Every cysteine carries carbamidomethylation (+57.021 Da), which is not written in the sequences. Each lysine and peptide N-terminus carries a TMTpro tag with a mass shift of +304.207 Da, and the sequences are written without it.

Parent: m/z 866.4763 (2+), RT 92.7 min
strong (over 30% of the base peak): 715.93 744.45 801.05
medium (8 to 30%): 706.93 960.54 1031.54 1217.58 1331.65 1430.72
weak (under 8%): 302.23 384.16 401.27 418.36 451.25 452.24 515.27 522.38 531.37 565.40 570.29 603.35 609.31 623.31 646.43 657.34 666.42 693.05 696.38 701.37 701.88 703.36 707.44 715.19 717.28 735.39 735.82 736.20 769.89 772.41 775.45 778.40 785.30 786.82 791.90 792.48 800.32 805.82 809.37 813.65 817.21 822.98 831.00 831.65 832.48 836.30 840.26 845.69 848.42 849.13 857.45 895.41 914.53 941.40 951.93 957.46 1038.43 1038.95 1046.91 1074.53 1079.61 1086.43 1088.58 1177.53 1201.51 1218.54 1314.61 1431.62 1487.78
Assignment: LLDEGQAGENVGLL (0.99)
Formula: C69[13C]7H127N17[15N]2O26
Calculated monoisotopic mass: 1730.9375 Da
Intensity explained: 20%
Source protein: Elongation factor Tu (tuf, A0A291QDM5)
Peptide ends: one end was not made by the enzyme
Order taken from the database: G5-Q6
Peak labels:
302.23 y3
401.27 y4
515.27 y5
701.37 y7
772.41 y8
957.46 y10
418.36 b1
531.37 b2
646.43 b3
775.45 b4
960.54 b6
1031.54 b7
1088.58 b8
1217.58 b9
1331.65 b10
1430.72 b11
1487.78 b12
857.45 parent-H2O++
1218.54 b9 isotope
1431.62 b11 isotope

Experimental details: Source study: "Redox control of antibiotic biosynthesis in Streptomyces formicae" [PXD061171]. The sample was taken from Streptomyces formicae. Conditions of this sample: material: whole-cell biomass; medium: SFM agar; time: 5 days growth. Protein digestion was performed with trypsin. Acquisition details: instrument Orbitrap Eclipse, fragmentation CID. Fragments were measured at unit resolution, so match them within 0.5 m/z.